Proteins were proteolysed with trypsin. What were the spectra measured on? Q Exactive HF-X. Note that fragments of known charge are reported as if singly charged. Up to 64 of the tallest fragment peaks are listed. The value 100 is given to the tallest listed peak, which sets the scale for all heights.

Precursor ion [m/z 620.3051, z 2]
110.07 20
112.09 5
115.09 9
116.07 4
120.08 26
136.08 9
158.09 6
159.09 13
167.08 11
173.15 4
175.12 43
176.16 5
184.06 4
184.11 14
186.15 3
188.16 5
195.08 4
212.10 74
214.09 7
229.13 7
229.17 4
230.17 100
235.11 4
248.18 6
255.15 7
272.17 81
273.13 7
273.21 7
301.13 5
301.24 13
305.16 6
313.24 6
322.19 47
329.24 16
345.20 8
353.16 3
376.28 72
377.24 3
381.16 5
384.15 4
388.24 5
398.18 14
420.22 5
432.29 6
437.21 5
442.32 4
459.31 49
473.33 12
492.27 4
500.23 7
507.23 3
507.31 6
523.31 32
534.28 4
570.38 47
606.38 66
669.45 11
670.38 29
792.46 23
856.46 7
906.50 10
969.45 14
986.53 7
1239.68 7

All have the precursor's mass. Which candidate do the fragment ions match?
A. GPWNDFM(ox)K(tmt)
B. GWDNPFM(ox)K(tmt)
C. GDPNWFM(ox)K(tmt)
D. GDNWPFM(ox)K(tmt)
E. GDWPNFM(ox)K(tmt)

Candidate C: GDPNWFM(ox)K(tmt).

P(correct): 0.99
Fragment matches: 376.28 y1 | 523.31 y2 | 670.38 y3 | 856.46 y4 | 534.28 y6^2 | 384.15 b4 | 459.31 y2-64 | 606.38 y3-64 | 792.46 y4-64 | 420.22 y4-17^2 | 906.50 y5-64 | 120.08 immonium F | 159.09 immonium W | 230.17 intact tag